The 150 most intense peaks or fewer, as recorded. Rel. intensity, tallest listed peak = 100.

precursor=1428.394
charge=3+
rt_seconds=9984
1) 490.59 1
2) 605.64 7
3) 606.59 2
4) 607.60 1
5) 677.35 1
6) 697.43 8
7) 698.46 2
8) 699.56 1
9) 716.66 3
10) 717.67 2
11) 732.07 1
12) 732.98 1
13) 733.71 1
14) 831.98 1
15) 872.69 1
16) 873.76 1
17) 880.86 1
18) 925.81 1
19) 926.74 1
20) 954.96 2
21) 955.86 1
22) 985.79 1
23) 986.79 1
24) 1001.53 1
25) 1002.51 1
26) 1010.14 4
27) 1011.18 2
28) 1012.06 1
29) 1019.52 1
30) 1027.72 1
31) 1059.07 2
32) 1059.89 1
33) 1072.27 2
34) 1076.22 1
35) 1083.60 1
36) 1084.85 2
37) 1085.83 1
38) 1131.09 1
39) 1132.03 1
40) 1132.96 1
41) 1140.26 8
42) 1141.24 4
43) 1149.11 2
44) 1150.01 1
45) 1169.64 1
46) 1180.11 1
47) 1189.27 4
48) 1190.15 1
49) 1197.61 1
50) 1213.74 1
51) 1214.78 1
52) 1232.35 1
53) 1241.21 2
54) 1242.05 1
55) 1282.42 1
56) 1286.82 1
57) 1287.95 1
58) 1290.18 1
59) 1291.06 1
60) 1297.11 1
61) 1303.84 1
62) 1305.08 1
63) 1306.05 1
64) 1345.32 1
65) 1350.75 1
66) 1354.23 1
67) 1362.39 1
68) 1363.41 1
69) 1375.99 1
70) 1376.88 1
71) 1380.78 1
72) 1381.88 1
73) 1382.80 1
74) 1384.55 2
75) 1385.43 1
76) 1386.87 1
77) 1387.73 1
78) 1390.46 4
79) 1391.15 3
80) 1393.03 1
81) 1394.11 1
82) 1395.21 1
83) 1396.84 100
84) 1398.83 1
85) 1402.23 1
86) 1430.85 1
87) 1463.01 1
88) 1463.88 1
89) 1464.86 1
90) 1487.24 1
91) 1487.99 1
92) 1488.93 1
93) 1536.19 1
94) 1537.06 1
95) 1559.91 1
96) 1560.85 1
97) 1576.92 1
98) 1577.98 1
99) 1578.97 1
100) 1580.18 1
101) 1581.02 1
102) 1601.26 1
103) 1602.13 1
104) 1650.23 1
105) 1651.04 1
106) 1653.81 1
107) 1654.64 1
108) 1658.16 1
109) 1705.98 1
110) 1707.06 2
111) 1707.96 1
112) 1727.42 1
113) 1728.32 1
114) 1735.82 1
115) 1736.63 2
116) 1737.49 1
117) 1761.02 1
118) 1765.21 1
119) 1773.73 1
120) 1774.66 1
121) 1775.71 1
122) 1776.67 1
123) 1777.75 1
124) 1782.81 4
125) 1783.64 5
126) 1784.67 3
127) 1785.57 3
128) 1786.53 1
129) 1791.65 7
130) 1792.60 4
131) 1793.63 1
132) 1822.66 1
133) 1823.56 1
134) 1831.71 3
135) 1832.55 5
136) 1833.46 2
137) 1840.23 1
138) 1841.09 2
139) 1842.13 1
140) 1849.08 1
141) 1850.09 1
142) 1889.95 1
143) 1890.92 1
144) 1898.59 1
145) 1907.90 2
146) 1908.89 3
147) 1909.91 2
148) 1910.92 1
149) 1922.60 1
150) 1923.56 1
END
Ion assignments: b3 at 605.64, b3 13C at 606.59, b23-H3PO4^2 at 1396.84, b30-H3PO4^2 at 1832.55, b14 at 1907.90, b14 13C at 1908.89
Candidate sequences:
1) (tmt)-LFDQFFGEHLLESDLFPASTSLS(ph)PFYLRPPSFLR: long shot, 25%
2) (tmt)-LFDQFFGEHLLESDLFPASTSLSPFY(ph)LRPPSFLR: long shot, 10%
3) (tmt)-LFDQFFGEHLLESDLFPASTS(ph)LSPFYLRPPSFLR: long shot, 5%
4) (tmt)-LFDQFFGEHLLESDLFPAS(ph)TSLSPFYLRPPSFLR: long shot, 5%
5) anything else: toss-up, 55%
These differ only in where the modification sits.
Neutral mass: 4282.160 Da

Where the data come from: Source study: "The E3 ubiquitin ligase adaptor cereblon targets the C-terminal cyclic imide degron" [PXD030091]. Organisms in this study: Homo sapiens and Bos taurus. Experimental condition: material: eye lens; extract: tryptic peptides, high-pH reversed-phase fraction; fraction: 4. enzyme=trypsin. These are CID spectra acquired on Orbitrap Fusion Lumos. Fragment m/z values are accurate only to about 0.5.